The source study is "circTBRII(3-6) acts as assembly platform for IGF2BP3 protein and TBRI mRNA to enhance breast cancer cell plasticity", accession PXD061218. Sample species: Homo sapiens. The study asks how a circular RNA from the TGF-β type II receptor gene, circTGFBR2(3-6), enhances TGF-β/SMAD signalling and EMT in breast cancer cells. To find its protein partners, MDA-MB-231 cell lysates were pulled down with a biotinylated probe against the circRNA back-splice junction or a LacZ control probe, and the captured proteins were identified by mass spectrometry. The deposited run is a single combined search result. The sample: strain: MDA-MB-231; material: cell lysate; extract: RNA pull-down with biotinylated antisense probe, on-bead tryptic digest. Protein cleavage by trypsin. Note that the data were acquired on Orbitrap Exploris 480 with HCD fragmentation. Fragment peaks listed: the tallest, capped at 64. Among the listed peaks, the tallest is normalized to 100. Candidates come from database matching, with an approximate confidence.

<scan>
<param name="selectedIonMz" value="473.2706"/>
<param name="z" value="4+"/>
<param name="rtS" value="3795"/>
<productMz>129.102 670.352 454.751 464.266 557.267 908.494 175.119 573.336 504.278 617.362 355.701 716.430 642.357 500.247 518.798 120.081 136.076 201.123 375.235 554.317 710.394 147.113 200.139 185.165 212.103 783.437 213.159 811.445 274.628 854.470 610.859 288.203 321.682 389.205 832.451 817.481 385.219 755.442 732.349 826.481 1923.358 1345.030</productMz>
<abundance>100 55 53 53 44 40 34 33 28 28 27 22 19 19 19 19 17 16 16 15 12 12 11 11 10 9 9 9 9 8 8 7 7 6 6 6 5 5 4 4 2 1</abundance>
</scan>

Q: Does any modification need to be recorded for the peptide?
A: Yes, the peptide carries deamidation on N4.

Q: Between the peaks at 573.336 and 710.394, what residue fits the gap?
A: Subtraction gives 137.058, which matches the residue mass of histidine (H) (137.059).

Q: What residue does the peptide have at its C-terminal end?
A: Arginine (R).

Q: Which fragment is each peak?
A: 175.119 [y_1 +R], 288.203 [y_2 +I], 573.336 [y_5 +GDI], 710.394 [y_6 +H], 355.701 [y_6++], 811.445 [y_7 +T], 908.494 [y_8 +P], 454.751 [y_8++], 518.798 [y_9++ +K], 554.317 [y_10++ +A], 610.859 [y_11++ +L], 385.219 [b_3 +LRD], 500.247 [b_4 +N(+0.98)], 557.267 [b_5 +G], 670.352 [b_6 +L], 783.437 [b_7 +L], 854.470 [b_8 +A], 642.357 [a_6], 755.442 [a_7], 826.481 [a_8], 200.139 [int(AK)]

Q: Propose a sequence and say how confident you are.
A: LRDN(+0.98)GLLAKPTHGDIIR 98%

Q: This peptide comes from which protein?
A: Ornithine aminotransferase, mitochondrial (OAT, P04181), residues 397 to 413.

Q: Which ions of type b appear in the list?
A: b3, b4, b5, b6, b7 and b8.

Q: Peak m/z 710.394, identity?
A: m/z 710.394 is y_6: the last 6 residues (HGDIIR), charge 1+.